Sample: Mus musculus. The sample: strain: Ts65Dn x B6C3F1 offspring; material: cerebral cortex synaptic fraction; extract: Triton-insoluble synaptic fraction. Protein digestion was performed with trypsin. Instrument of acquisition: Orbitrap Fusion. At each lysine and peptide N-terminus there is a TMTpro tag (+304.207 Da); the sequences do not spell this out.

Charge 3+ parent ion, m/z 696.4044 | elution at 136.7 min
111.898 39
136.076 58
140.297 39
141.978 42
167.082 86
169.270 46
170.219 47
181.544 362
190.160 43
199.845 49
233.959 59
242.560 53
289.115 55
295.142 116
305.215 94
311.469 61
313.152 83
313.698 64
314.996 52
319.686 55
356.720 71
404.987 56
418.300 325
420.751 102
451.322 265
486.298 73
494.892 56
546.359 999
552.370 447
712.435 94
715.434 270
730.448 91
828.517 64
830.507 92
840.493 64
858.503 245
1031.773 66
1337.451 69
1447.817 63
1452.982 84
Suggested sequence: LQPSQLSSNLYTK
Assignment confidence: confident, 99%
Modified residues: only the fixed ones
Calculated monoisotopic mass: 2086.1920 Da
Mass error: -0.3 ppm
Matched intensity: 66%
Backbone bonds with an ion: 8 of 12
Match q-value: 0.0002
Protein: Sacsin (Sacs, Q9JLC8)
Protein positions: 277-289
Observed mass: 2086.191 Da
Labelled peaks: 136.08: imm. Y; 289.12: int. SSN; 295.14: int. QPS-H2O; 305.22: intact tag; 313.15: int. QPS; 418.30: b1; 451.32: y1; 546.36: b2; 552.37: y2; 712.44: b4-H2O; 715.43: y3; 730.45: b4; 828.52: y4; 830.51: a5; 840.49: b5-H2O; 858.50: b5